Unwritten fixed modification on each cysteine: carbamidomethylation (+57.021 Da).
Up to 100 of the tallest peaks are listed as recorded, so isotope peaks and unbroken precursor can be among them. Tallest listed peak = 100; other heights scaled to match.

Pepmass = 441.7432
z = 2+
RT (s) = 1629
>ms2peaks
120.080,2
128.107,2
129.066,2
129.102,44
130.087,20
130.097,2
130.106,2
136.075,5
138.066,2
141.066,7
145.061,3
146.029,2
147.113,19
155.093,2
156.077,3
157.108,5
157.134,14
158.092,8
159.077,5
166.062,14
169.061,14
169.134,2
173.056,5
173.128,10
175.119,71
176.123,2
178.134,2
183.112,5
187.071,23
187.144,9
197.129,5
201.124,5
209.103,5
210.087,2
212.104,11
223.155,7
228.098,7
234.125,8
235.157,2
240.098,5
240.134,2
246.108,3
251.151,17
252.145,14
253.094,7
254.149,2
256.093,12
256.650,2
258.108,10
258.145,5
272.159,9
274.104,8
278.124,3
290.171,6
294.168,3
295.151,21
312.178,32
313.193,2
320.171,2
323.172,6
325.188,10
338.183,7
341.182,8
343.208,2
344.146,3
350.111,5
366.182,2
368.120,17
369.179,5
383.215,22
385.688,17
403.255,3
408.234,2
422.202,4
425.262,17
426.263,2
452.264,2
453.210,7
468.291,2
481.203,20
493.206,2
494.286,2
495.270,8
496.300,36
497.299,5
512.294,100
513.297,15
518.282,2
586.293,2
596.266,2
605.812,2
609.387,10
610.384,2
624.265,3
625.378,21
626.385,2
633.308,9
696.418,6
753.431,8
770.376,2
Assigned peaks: y1 175.119, y2 312.178, y3 425.262, y4 512.294, y4^2+ 256.650, y5 625.378, y5^2+ 313.193, y6 696.418, y7 753.431, b2 187.071, b3 258.108, y1-H2O 157.108, y1-NH3 158.092, y2-H2O 294.168, y2-NH3 295.151, y3-NH3 408.234, y4-H2O 494.286, y4-NH3 495.270, b2-H2O 169.061, b3-H2O 240.098, a2 159.077, AIS-H2O internal 254.149, AIS internal 272.159, SIH-H2O internal 320.171, SIH internal 338.183, y1 iso1 176.123, y3 iso1 426.263, y4 iso1 513.297, y5 iso1 626.385
Peptide call: EGAISIHR
Est. probability: 99%
Calculated monoisotopic mass: 881.4719 Da | Precursor error: -0.1 ppm | Matched intensity: 44% | Cleavages seen: 7 of 7 | Organism: Treponema denticola | Order not fixed by the main ion series: none

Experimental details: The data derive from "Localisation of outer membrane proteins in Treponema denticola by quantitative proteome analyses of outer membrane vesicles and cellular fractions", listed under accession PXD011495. The sample was taken from Treponema denticola ATCC 35405. The sample: strain: ATCC 35405. Digestion of the proteins employed trypsin. How were the spectra acquired? On Q Exactive, using HCD.